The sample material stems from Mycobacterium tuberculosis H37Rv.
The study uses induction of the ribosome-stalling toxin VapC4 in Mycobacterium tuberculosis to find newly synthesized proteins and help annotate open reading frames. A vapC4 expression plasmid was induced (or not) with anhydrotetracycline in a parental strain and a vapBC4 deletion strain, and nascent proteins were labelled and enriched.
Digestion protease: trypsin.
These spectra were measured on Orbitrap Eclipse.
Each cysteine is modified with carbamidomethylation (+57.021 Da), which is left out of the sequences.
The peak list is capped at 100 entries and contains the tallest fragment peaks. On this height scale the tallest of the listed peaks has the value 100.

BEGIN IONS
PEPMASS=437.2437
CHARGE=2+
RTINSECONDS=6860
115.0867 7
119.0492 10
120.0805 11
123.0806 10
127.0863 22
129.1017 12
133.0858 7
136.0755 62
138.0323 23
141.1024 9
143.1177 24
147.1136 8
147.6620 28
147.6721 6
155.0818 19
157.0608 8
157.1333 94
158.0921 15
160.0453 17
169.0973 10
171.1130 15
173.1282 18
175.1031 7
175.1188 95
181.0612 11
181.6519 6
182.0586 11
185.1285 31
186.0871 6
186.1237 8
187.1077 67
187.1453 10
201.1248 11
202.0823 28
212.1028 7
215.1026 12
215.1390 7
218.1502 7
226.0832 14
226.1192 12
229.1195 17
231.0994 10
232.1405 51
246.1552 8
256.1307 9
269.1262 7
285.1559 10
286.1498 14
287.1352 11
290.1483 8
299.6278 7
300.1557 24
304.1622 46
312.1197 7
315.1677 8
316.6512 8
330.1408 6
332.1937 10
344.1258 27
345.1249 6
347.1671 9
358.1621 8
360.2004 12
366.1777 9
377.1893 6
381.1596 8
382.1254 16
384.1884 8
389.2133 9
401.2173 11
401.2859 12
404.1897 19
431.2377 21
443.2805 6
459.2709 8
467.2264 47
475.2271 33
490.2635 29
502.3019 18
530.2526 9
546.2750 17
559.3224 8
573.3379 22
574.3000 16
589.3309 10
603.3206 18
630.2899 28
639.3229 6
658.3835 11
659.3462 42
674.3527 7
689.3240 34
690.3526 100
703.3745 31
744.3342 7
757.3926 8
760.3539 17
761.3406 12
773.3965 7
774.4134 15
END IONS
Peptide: VANVTVDR
P(correct): 0.99
PTMs: none | Molecular formula: C36H64N12O13 | Monoisotopic mass: 872.4716 Da | Mass error: +1.4 ppm | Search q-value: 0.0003 | Taxon: Mycobacterium tuberculosis | Order taken from the database: none
Annotated peaks:
143.1177  a2
158.0921  y1-NH3
171.1130  b2
175.1188  y1
285.1559  b3
290.1483  y2
389.2133  y3
490.2635  y4
589.3309  y5
703.3745  y6
757.3926  y7-NH3
774.4134  y7